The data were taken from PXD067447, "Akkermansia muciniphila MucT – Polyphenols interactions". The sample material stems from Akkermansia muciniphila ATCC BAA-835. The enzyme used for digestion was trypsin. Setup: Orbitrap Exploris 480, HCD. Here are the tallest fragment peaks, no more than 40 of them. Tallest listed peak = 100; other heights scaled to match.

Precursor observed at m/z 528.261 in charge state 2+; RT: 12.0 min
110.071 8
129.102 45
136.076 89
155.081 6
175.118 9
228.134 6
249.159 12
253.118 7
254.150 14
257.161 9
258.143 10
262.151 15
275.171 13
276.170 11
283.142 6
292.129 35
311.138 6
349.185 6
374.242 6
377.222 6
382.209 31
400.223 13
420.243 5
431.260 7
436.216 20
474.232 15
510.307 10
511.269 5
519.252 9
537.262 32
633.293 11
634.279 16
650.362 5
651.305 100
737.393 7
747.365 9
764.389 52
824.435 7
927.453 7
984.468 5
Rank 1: AGYLNTSSSR (99%)
Molecular formula: C43H70N14O17
Calculated mass: 1054.5043 Da
Protein match: Uncharacterized protein (Amuc_0495, B2UNW3)
Precursor neutral mass: 1054.507 Da
Order not shown by the fragments: none
Explained peaks:
110.071 8 unknown
129.102 45 unknown
136.076 89 Imm-Y
155.081 6 unknown
175.118 9 y1
228.134 6 internal LN
249.159 12 unknown
253.118 7 unknown
254.150 14 unknown
257.161 9 unknown
258.143 10 unknown
262.151 15 y2
275.171 13 unknown
276.170 11 unknown
283.142 6 unknown
292.129 35 b3
311.138 6 unknown
349.185 6 y3
374.242 6 unknown
377.222 6 unknown
382.209 31 unknown
400.223 13 unknown
420.243 5 unknown
431.260 7 unknown
436.216 20 y4
474.232 15 unknown
510.307 10 unknown
511.269 5 unknown
519.252 9 b5
537.262 32 y5
633.293 11 y6-H2O
634.279 16 y6-NH3
650.362 5 unknown
651.305 100 y6
737.393 7 unknown
747.365 9 y7-NH3
764.389 52 y7
824.435 7 unknown
927.453 7 y8
984.468 5 y9